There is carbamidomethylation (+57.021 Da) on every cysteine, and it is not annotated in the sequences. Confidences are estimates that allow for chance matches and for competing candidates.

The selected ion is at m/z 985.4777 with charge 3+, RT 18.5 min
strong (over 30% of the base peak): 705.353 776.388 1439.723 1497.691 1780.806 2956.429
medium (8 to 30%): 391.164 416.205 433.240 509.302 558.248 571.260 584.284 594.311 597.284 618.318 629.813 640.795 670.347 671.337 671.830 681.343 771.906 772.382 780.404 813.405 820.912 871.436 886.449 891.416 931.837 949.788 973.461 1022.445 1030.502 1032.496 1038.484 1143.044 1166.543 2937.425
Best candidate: VALN[Deamidated]GDVTSTAGIGTVTTEQFDASNAQTGK 0.80
Labelled peaks:
y4: 433.240
y6: 618.318
y7: 705.353
y8: 776.388
y9: 891.416
y10: 1038.484
y11: 1166.543
y14: 1497.691
y23++: 1143.044
b7: 670.347
b11: 1030.502
b16-H2O: 1439.723

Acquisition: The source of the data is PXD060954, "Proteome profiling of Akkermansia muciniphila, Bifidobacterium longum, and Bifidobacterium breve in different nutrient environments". The origin of the sample is Akkermansia muciniphila ATCC BAA-835. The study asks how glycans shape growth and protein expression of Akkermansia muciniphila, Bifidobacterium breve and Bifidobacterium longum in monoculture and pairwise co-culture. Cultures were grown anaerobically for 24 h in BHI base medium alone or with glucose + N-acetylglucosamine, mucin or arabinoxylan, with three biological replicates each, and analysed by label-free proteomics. Proteolysis was carried out with trypsin. Instrument | timsTOF Pro.